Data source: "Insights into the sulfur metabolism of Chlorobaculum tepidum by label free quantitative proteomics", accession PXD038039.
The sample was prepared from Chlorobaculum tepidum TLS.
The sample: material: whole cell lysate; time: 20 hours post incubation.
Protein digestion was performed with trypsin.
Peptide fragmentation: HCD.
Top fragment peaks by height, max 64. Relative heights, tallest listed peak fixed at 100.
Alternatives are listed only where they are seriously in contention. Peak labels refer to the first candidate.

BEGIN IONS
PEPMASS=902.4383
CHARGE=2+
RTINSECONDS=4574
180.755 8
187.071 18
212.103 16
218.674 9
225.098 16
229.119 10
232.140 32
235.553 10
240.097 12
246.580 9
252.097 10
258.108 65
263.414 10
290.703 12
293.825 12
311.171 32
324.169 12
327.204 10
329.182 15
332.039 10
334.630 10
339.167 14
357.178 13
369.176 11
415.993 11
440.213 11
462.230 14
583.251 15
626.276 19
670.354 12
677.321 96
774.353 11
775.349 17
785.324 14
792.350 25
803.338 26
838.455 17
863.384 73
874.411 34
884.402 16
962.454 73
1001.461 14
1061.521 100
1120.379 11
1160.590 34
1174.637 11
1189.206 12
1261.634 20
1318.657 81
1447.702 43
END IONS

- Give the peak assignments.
  - 232.140: y2+ +GR
- 462.230: y4+ +TE
- 677.321: y6+ +SQ
- 792.350: y7+ +D
- 863.384: y8+ +A
- 962.454: y9+ +V
- 1061.521: y10+ +V
- 1160.590: y11+ +V
- 1261.634: y12+ +T
- 1318.657: y13+ +G
- 1447.702: y14+ +E
- 187.071: b2+ +EG
- 258.108: b3+ +A
- 357.178: b4+ +V
- 240.097: b3-H2O+
- 339.167: b4-H2O+
- 626.276: b7-H2O+
- 329.182: a4+
- 229.119: int(VE)

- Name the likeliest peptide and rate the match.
  EGAVEGTVVVADSQTEGR
Conf.: 99%